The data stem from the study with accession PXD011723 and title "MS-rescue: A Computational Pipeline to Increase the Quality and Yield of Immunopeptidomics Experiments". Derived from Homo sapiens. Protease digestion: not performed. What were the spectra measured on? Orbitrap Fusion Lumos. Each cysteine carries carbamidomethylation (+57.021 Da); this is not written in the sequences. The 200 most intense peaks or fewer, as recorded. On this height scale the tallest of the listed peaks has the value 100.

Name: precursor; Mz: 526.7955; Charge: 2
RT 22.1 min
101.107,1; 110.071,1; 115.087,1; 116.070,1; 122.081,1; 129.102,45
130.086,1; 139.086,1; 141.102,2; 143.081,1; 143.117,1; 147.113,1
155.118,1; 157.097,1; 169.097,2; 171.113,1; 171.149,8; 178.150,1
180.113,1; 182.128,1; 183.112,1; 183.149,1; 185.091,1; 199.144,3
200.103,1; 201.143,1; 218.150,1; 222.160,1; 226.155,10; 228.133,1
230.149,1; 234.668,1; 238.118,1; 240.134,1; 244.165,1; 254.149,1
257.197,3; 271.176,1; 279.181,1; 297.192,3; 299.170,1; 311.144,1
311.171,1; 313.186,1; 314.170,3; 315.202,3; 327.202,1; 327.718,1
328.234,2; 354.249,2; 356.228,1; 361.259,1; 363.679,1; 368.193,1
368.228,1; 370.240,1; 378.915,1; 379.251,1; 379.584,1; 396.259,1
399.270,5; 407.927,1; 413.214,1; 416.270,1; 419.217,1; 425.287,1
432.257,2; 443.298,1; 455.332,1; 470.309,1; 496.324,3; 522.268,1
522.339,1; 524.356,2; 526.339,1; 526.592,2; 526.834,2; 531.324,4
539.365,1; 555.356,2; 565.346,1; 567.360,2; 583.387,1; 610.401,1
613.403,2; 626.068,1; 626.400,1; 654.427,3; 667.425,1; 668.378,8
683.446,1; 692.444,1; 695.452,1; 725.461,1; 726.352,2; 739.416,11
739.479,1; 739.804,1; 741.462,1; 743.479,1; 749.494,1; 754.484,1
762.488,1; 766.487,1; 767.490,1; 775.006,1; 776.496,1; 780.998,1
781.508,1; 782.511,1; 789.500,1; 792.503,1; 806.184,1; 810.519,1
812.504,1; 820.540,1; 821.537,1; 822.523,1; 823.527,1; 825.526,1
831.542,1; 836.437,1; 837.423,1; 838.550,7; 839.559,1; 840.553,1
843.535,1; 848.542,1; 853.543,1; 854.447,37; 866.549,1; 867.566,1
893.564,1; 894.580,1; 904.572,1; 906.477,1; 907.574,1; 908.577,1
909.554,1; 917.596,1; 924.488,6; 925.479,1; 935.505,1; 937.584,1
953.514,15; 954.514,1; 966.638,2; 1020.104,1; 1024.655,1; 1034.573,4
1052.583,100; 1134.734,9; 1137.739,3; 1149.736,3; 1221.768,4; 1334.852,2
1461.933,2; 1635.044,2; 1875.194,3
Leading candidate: VVDAHVREK
Reliability: high
Lower-ranked matches: none
Theoretical neutral mass: 1051.5774 Da; Precursor error: -0.9 ppm; Intensity explained: 59%; Organism: Homo sapiens; Order not shown by the fragments: R7-E8
Peak identities: 147.113 = y1 +K; 432.257 = y3 +RE; 531.324 = y4 +V; 668.378 = y5 +H; 739.416 = y6 +A; 854.447 = y7 +D; 953.514 = y8 +V; 199.144 = b2 +VV; 314.170 = b3 +D; 522.268 = b5 +AH; 311.171 = b6++ +V; 906.477 = b8 +RE; 129.102 = y1-H2O; 130.086 = y1-NH3; 836.437 = y7-H2O; 837.423 = y7-NH3; 419.217 = y7-NH3++; 935.505 = y8-H2O; 171.149 = a2; 1052.583 = prec; 101.107 = immonium K; 110.071 = immonium H; 954.514 = y8 M+1